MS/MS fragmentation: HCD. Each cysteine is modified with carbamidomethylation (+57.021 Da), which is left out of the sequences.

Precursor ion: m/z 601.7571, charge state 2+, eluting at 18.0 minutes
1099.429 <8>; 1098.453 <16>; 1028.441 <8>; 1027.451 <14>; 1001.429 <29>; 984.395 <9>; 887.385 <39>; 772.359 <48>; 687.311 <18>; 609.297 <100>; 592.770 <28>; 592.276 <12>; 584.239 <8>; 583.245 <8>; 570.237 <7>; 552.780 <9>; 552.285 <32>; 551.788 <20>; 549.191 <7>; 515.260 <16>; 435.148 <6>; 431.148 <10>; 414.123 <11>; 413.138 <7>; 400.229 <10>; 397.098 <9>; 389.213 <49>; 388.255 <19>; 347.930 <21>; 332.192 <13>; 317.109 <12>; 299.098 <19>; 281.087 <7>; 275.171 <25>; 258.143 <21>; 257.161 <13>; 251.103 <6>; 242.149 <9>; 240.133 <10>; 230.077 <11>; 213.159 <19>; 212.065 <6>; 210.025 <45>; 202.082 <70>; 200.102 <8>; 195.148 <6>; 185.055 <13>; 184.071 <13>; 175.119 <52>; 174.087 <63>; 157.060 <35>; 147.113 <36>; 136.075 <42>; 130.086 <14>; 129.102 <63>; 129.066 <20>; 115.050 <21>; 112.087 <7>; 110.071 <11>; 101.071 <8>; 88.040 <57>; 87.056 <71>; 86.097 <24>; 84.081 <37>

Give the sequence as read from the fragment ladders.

Neutral mass 1201.500 Da (precursor m/z 601.7571, 2+).

The y series is read from the C-terminus and starts from water plus a proton (19.018):
y1 147.113: +128.095 = K
y2 275.171: +128.058 = Q
y3 332.192: +57.021 = G
y4 389.213: +57.021 = G
y6 609.297: +220.084 = tentatively G + Y, order unknown
y7 772.359: +163.062 = Y
y8 887.385: +115.026 = D
y9 1001.429: +114.044 = N
What remains between the final y ion and the whole peptide (MH+)? 201.08 = tentatively N + S, order unknown

Take a proton (1.007) as the start and read the b series from the N-terminus:
b2 202.082: +201.075 = tentatively N + S, order unknown
b4 431.148: +229.066 = tentatively D + N, order unknown

Reading, N- to C-terminus: (201.075 Da)NDY(220.084 Da)GGQK (unresolved stretches are given as masses).

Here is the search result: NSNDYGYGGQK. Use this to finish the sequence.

NS weighs 201.075, for the gap of 201.075.
GY weighs 220.085, for the gap of 220.084.
Peptide mass: 1201.500 Da (calculated).

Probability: 0.99
Fragment ions:
- y1+, 147.11
- y2+, 275.17
- y3+, 332.19
- y4+, 389.21
- y6+, 609.30
- y7+, 772.36
- y8+, 887.39
- y9+, 1001.43
- b2+, 202.08
- b4+, 431.15
- y1-H2O+, 129.10
- y1-NH3+, 130.09
- y2-H2O+, 257.16
- y2-NH3+, 258.14
- y6-NH3+, 592.28
- y9-NH3+, 984.40
- b2-H2O+, 184.07
- b2-NH3+, 185.06
- b3-NH3+, 299.10
- b4-H2O+, 413.14
- b4-NH3+, 414.12
- a1+, 87.06
- a2+, 174.09
- int. GG, 115.05
- int. ND, 230.08
- int. SND, 317.11
- K-NH3 immonium, 84.08
- D immonium, 88.04
- Q immonium, 101.07
- Y immonium, 136.08